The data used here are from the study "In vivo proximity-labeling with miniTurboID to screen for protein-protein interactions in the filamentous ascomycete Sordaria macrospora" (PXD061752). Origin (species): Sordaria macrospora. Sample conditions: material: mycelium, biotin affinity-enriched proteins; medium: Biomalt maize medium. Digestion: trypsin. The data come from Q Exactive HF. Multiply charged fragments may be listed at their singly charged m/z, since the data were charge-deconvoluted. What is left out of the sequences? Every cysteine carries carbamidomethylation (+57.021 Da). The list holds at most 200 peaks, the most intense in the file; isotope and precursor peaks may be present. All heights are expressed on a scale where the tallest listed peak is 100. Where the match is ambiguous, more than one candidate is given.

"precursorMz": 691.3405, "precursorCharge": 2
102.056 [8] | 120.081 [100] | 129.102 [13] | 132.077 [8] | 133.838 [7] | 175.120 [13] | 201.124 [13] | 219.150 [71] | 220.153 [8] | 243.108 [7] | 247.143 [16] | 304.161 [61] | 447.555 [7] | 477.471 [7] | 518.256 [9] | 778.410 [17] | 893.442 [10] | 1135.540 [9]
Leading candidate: VFNQDFIVDER
Probability: 0.99
Modifications: none
Theoretical neutral mass: 1380.6674 Da
Error: -0.7 ppm
Protein: Mitogen-activated protein kinase (mak1, A0A8S8ZXR9)
Position in protein: 12-22
Taxon: Sordaria macrospora
Ions assigned:
m/z 175.120: y1
m/z 304.161: y2
m/z 518.256: y4
m/z 778.410: y6
m/z 893.442: y7
m/z 1135.540: y9
m/z 247.143: b2
m/z 219.150: a2
m/z 243.108: int(NQ)
m/z 102.056: immonium E
m/z 120.081: immonium F
m/z 220.153: a2 isotope